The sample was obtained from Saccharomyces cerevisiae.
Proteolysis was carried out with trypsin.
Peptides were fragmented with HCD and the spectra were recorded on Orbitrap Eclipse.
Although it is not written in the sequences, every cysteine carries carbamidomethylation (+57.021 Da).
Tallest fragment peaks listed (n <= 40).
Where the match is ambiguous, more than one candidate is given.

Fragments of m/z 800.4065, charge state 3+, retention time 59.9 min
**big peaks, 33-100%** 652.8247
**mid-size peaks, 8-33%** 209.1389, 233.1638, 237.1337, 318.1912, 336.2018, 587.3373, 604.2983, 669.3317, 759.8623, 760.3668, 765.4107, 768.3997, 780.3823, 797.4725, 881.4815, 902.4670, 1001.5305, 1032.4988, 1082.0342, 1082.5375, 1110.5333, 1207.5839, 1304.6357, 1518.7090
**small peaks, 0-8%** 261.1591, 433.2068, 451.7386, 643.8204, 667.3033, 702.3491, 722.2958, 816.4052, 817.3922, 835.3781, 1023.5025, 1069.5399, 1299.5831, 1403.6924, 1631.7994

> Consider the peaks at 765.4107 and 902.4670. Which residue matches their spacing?
Observed 137.0563, residue mass 137.0589, matched to histidine (H).

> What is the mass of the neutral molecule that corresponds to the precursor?
M = (m/z − 1.00728) × 3 = 2398.198 Da.

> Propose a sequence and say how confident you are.
HVVFGEVLDGMDVVHYIENVK
Chance of being right: 0.99
Other candidates: n/a

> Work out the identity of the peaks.
ion	m/z
y6	765.41
y7	902.47
y7^2+	451.74
y8	1001.53
y12	1403.69
y12^2+	702.35
y13	1518.71
y13^2+	759.86
y14	1631.80
y14^2+	816.41
y18^2+	1032.50
y19^2+	1082.03
b2	237.13
b3	336.20
b6	669.33
b7	768.40
b8	881.48
b12	1299.58
y18-H2O^2+	1023.50
b3-H2O	318.19
a2	209.14
VFGE internal	433.21
y13^2+ 13C	760.37
y19^2+ 13C	1082.54
Looks chimeric with: YLDGSGELYVPPSGSVIDDYVR [z=3] - y5 667.30, b7 722.30, y6 780.38, b8 835.38, y10 1110.53, y11 1207.58, y12 1304.64